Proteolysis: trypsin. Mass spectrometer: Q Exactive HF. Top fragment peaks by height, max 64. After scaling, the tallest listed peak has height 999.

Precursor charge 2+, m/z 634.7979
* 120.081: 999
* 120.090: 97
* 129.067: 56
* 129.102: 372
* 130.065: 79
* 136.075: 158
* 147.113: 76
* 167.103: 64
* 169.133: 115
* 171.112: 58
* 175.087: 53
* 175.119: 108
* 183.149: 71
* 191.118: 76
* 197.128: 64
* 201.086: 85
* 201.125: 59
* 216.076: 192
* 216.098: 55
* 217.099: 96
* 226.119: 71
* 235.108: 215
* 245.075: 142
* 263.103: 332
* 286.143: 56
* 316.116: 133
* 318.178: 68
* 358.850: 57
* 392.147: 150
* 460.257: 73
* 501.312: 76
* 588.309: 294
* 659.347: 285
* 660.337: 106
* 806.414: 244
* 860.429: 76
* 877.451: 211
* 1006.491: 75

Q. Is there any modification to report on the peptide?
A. No, none.

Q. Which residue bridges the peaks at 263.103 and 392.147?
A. Taking the difference yields 129.044, in agreement with glutamate (E), residue mass 129.043.

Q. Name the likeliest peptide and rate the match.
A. FDEAFAGAGLRD, probability 0.99

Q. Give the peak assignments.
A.
  120.081 immonium F
  129.067 internal AG
  171.112 internal GL
  201.086 internal EA
  235.108 a2
  245.075 internal DE
  263.103 b2
  286.143 y6-17^2
  316.116 internal DEA
  392.147 b3
  460.257 y4
  588.309 y6
  659.347 y7
  806.414 y8
  860.429 y9-17
  877.451 y9
  1006.491 y10

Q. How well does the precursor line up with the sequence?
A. Calculated m/z 634.7989 implies an error of -1.6 ppm.

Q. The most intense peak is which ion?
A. The peak at m/z 120.081 comes from immonium F, that is, the immonium ion of phenylalanine.